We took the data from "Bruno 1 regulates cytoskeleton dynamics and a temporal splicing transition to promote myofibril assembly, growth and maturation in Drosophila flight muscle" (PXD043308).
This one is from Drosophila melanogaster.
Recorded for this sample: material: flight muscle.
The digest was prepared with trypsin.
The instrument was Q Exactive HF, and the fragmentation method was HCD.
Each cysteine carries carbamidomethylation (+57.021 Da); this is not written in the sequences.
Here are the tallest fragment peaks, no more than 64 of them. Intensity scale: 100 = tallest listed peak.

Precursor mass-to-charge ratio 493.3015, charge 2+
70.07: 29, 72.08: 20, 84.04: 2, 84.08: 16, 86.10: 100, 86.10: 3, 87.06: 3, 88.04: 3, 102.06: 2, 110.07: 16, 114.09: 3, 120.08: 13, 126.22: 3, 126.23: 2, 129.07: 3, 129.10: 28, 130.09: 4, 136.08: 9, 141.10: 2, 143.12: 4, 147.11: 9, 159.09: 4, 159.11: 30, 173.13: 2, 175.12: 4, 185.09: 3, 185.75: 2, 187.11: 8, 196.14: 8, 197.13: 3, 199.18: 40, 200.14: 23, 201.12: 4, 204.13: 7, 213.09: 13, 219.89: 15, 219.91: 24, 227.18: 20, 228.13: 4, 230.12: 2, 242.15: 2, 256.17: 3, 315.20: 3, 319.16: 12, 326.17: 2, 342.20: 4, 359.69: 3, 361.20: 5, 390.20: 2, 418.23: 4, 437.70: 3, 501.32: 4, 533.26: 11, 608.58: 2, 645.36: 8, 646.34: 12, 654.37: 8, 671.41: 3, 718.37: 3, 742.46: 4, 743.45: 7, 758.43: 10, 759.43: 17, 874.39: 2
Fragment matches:
147.11 → y1
204.13 → y2
319.16 → y3
418.23 → y4
533.26 → y5
646.34 → y6
759.43 → y7
227.18 → b2
129.10 → y1-H2O
130.09 → y1-NH3
187.11 → y2-NH3
199.18 → a2
342.20 → LID internal
72.08 → immonium V
84.08 → immonium K-NH3
86.10 → immonium L/I
88.04 → immonium D
Top hit: LLLIDVDGK (0.99)
Modifications: none
Elemental formula: C45H80N10O14
Calculated monoisotopic mass: 984.5855 Da
Precursor mass error: +2.9 ppm
Bond coverage: 7 of 8
Source protein: GH04176p (Sip1, Q7K5M6)
Location: 98-106
Species: Drosophila melanogaster